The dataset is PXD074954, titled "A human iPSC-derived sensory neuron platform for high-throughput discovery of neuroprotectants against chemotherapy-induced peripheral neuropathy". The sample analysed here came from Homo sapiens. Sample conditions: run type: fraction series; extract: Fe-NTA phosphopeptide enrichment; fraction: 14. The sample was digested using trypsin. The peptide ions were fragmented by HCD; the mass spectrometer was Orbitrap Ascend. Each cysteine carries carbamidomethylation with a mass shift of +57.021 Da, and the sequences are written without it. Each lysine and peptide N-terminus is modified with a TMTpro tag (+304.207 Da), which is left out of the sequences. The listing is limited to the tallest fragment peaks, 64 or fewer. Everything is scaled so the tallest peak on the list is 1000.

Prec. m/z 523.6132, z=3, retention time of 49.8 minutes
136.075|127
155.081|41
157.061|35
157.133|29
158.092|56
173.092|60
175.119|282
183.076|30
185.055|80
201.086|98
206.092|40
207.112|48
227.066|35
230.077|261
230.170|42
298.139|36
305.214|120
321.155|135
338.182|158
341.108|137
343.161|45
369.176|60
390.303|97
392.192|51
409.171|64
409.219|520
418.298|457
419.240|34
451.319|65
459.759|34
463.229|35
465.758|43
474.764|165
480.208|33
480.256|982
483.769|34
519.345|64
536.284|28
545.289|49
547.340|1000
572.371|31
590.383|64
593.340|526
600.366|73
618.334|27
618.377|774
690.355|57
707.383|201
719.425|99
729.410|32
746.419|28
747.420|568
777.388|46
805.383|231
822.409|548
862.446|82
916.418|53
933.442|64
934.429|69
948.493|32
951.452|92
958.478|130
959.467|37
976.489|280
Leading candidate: LEAEN(deam)NLAAYR (0.99)
Formula: C62[13C]7H110N16[15N]2O23 | Matched intensity: 87% | Protein match: Glial fibrillary acidic protein (GFAP, P14136) | Location: 163-173 | Organism: Homo sapiens | Residues the ladder does not order: none
Fragment assignments: 175.119 (y1 +R) | 338.182 (y2 +Y) | 409.219 (y3 +A) | 480.256 (y4 +A) | 593.340 (y5 +L) | 707.383 (y6 +N) | 822.409 (y7 +N(deam)) | 951.452 (y8 +E) | 418.298 (b1 +L) | 547.340 (b2 +E) | 618.377 (b3 +A) | 747.420 (b4 +E) | 862.446 (b5 +N(deam)) | 976.489 (b6 +N) | 158.092 (y1-NH3) | 321.155 (y2-NH3) | 392.192 (y3-NH3) | 463.229 (y4-NH3) | 690.355 (y6-NH3) | 805.383 (y7-NH3) | 933.442 (y8-H2O) | 934.429 (y8-NH3) | 600.366 (b3-H2O) | 729.410 (b4-H2O) | 958.478 (b6-H2O) | 959.467 (b6-NH3) | 390.303 (a1) | 519.345 (a2) | 590.383 (a3) | 719.425 (a4) | 948.493 (a6) | 173.092 (internal EA-CO) | 183.076 (internal EA-H2O) | 201.086 (internal EA) | 230.077 (internal N(deam)N) | 343.161 (internal N(deam)NL) | 136.075 (immonium Y) | 305.214 (intact tag)